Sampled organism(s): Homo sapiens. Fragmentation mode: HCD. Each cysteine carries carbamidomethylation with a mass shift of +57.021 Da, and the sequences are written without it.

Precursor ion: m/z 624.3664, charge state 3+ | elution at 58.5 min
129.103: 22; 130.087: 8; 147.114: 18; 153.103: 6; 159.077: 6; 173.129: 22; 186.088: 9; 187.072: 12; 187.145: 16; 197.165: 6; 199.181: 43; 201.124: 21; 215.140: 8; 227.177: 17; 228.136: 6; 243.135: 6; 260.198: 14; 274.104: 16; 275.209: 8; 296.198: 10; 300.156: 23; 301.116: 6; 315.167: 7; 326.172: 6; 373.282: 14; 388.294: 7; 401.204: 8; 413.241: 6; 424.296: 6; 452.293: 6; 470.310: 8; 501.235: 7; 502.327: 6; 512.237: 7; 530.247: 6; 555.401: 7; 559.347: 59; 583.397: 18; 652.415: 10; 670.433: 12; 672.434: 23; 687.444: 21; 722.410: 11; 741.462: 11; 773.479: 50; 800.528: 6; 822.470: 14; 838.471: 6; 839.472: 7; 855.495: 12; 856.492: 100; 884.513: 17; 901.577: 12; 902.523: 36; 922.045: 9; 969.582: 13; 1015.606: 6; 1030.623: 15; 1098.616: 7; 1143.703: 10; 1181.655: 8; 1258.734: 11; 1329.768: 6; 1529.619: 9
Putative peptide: RILSISADIETIGEILK - very strong
Elemental formula: C83H147N21O27 | Calculated monoisotopic mass: 1870.0775 Da | Precursor error: -0.1 ppm | Intensity explained: 73% | Protein: Heterogeneous nuclear ribonucleoprotein K (HNRNPK, P61978) | Protein positions: 86-102
Ions assigned: 129.103 y1-H2O; 130.087 y1-NH3; 147.114 y1; 159.077 int SA; 173.129 int LS-CO; 187.072 int AD; 187.145 y3++; 199.181 int IL-CO; 201.124 int LS; 215.140 int TI; 227.177 int IL; 243.135 int IE; 260.198 y2; 274.104 int SAD; 300.156 int ADI; 373.282 y3; 401.204 int ETIG; 413.241 int IGEI; 470.310 b4; 502.327 y4; 555.401 a5; 559.347 y5; 583.397 b5; 652.415 b6-H2O; 670.433 b6; 672.434 y6; 741.462 b7; 773.479 y7; 839.472 b8-NH3; 856.492 b8; 884.513 y8-H2O; 902.523 y8; 969.582 b9; 1015.606 y9; 1098.616 b10; 1181.655 b11-H2O